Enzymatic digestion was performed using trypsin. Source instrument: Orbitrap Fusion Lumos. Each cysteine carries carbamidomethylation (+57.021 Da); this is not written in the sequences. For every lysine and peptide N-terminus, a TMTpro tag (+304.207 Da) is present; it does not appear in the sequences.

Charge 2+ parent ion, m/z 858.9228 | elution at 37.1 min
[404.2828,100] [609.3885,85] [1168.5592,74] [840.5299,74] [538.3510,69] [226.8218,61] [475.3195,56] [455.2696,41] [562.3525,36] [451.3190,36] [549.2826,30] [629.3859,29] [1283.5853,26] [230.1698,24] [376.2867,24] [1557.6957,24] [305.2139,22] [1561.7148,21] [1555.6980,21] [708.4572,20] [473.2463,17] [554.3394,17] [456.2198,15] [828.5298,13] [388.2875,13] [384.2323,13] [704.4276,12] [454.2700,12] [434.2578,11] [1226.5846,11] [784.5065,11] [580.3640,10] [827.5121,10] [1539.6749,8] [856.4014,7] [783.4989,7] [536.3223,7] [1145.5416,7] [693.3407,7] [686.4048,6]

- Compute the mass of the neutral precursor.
  1715.831 Da = 2 × (m/z − 1.00728).

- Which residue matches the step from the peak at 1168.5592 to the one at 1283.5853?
  With a residue mass of 115.0269, asparagine (N) with deamidation matches the gap of 115.0261.

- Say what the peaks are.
  473.2463 -> y4 | 1168.5592 -> y11 | 1283.5853 -> y12 +N(deam) | 434.2578 -> b1 +E | 549.2826 -> b2 +N(deam) | 693.3407 -> b4 +GS | 856.4014 -> b5 +Y | 456.2198 -> y4-NH3 | 1226.5846 -> b9-H2O | 305.2139 -> intact tag

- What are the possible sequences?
  EN(deam)GSYSTTVPNSR
Probability correct: 99%

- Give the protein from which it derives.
  Uncharacterized protein (Bd3772, Q6MGZ3), residues 418 to 430.

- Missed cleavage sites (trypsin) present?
  No missed sites.

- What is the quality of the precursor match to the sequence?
  Using the theoretical m/z of 858.9216, one obtains an error of +1.4 ppm.

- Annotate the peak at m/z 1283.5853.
  The ion y12 gives the peak at m/z 1283.5853; it corresponds to the last 12 residues (NGSYSTTVPNSR), charge 1+.